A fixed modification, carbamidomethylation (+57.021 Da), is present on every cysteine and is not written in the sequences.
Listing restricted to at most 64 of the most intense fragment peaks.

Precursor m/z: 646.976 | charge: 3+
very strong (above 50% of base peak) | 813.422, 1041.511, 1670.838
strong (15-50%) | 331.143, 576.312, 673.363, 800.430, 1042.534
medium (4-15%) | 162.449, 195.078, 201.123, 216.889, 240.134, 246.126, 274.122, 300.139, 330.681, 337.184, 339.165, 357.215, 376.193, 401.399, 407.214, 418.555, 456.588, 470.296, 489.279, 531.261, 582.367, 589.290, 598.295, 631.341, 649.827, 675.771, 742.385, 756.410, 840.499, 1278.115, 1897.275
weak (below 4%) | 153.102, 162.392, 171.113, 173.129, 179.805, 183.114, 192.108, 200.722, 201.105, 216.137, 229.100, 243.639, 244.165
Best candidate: GLCLEKVPMAS[Phospho]PSLSNR - 99%
Formula: C78H136N23O28PS2; Share of listed intensity explained: 69%; Bond coverage: 7 of 16
Assignments: 376.19 [y3]; 489.28 [y4]; 576.31 [y5]; 673.36 [y6]; 337.18 [y6++]; 171.11 [b2]; 331.14 [b3]; 800.43 [b7]; 742.39 [y7-H3PO4]; 813.42 [y8-H3PO4]; 407.21 [y8-H3PO4++]; 1041.51 [y10-H3PO4]; 1670.84 [y15-H3PO4]; 153.10 [b2-H2O]; 173.13 [int SL-CO]; 183.11 [int SL-H2O]; 201.11 [int PM-CO]; 201.12 [int SL]; 229.10 [int PM]; 246.13 [int LC-CO]; 274.12 [int LC]; 300.14 [int PMA]; 357.22 [int EKV]; 470.30 [int LEKV]; 531.26 [int CLEK]

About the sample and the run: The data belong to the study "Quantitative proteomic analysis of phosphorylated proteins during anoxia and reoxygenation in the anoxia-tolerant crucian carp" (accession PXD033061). Species sampled: Carassius carassius. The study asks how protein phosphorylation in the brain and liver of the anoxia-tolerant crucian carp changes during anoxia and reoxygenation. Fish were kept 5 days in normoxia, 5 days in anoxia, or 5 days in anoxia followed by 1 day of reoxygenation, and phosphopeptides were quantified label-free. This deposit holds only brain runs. Sample details: material: brain; extract: phosphopeptides (TiO2 enrichment). The peptides result from digestion with trypsin. Note that the instrument was Q Exactive.